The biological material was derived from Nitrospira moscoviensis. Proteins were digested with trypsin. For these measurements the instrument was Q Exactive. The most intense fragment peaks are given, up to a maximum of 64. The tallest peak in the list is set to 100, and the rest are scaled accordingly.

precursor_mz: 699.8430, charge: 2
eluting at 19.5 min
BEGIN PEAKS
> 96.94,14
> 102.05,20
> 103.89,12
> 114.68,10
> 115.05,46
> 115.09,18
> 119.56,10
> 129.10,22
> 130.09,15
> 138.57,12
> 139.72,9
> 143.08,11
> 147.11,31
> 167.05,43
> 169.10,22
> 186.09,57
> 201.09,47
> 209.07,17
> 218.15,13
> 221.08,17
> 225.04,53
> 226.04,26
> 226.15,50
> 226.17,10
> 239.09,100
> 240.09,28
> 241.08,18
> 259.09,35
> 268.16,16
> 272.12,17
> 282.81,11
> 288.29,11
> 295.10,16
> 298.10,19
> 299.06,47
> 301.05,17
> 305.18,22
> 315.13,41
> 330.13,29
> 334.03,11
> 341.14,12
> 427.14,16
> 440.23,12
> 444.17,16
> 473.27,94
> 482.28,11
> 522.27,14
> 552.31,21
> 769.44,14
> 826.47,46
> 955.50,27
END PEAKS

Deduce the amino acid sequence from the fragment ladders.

With m/z 699.8430 and charge 2+, the precursor has a neutral mass of 1397.671 Da.

y series, C-terminal residue first, counted from water plus a proton (19.018):
y1 147.11: +128.09 = K
y2 218.15: +71.04 = A
y3 305.18: +87.03 = S
y5 473.27: +168.09 = perhaps A + P (order unknown)
y? 769.44: +296.17 = residues not identified by this step
y? 826.47: +57.03 = G
y? 955.50: +129.03 = E
From: last y ion; to: whole peptide (MH+); difference: 443.18 = residues not identified by this step

In the b series, reading runs from the N-terminus and begins at a proton (1.007):
b? 115.05: +114.04 = a gap consistent with N, or G + G
b? 186.09: +71.04 = A
b? 315.13: +129.04 = E
b? 444.17: +129.04 = E

Together the steps give {114.04}AEEEG{296.17}{168.09}SAK, with each open stretch written as its mass.

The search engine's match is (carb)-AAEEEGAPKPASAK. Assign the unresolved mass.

Gap 114.04 -> (carb)-A (114.043)
Gap 296.17 -> APK (296.185)
Gap 168.09 -> PA (168.090)
Calculated mass 1397.679 Da; observed 1397.671 Da.

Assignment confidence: fairly high
Fragment ions:
102.05 imm(E)
115.05 b1
129.10 y1-H2O
130.09 y1-NH3
147.11 y1
186.09 b2
218.15 y2
305.18 y3
315.13 b3
330.13 int. AEE
444.17 b4
473.27 y5
552.31 int. PKPASA
769.44 y8
826.47 y9
955.50 y10